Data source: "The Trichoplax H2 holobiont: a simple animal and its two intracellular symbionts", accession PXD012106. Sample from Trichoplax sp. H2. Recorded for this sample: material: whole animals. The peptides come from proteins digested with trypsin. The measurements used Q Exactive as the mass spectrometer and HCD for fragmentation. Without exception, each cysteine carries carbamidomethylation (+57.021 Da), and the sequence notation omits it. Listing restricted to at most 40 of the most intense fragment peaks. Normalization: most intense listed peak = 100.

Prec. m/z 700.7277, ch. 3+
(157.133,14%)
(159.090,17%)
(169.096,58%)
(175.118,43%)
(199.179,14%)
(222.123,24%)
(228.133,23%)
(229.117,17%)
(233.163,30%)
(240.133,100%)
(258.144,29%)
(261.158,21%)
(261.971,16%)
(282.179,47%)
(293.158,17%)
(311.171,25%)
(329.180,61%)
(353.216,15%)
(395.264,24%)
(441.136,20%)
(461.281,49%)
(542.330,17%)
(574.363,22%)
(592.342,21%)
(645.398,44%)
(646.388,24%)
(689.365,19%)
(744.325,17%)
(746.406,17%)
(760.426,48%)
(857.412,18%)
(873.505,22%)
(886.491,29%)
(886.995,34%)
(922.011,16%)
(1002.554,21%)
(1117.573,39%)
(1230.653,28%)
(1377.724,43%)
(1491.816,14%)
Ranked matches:
1) EKAPAIIFIDELDAIGTKR (99%)
PTMs: none | Theoretical neutral mass: 2099.1627 Da | Precursor mass error: -0.7 ppm | Explained intensity: 80% | Backbone bonds with an ion: 12 of 18 | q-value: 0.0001 | Residues whose order the peaks leave open: E1-K2, P4-I7, G16-K18
Fragment assignments:
169.10 int AP
175.12 y1
229.12 int ID
233.16 int IF-CO
240.13 b2-H2O
258.14 b2
261.16 int IF
282.18 int PAI
311.17 b3-H2O
329.18 b3
353.22 b7-H2O^2+
395.26 int PAII
461.28 y4
542.33 int PAIIF
574.36 y5
592.34 b6-H2O
645.40 y6
689.37 y12^2+
760.43 y7
873.51 y8
886.49 y16^2+
887.00 y16^2+ isotope
922.01 y17^2+
1002.55 y9
1117.57 y10
1230.65 y11
1377.72 y12